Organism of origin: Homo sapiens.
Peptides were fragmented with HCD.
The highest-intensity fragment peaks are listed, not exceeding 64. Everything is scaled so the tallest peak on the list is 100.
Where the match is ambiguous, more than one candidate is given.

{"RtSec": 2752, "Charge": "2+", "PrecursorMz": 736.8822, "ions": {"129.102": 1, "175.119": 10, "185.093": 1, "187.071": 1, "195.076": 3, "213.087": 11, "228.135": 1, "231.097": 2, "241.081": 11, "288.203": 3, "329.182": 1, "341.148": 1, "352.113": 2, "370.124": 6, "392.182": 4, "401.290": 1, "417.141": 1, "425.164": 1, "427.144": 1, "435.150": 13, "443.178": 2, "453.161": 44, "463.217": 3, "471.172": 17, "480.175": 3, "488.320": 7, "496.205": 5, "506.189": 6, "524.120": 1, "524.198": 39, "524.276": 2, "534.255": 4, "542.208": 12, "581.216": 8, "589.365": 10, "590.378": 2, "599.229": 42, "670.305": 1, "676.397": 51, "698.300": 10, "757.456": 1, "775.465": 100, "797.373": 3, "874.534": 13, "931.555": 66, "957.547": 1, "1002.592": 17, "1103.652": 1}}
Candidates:
  (pyro)-QEETAGVVSTSLIR [near certain]
PTMs: cyclisation to pyroglutamate on the N-terminus | Chemical formula: C62H105N17O24 | Calculated mass: 1471.7518 Da | Share of listed intensity explained: 90% | Bonds covered: 12 of 13 | Protein: HLA class II histocompatibility antigen, DQ beta 2 chain (HLA-DQB2, P05538) | Protein positions: 167-180 | Protein's organism: Homo sapiens | Precursor neutral mass: 1471.750 Da | Residues whose order the peaks leave open: Q1-E2
Annotated peaks:
175.119 → y1
213.087 → a2
228.135 → AGV internal
231.097 → ET internal
241.081 → b2
288.203 → y2
329.182 → TAGV internal
352.113 → b3-H2O
370.124 → b3
401.290 → y3
443.178 → a4
453.161 → b4-H2O
471.172 → b4
488.320 → y4
524.198 → b5-H2O
542.208 → b5
581.216 → b6-H2O
589.365 → y5
599.229 → b6
670.305 → a7
676.397 → y6
698.300 → b7
757.456 → y7-H2O
775.465 → y7
797.373 → b8
874.534 → y8
931.555 → y9
1002.592 → y10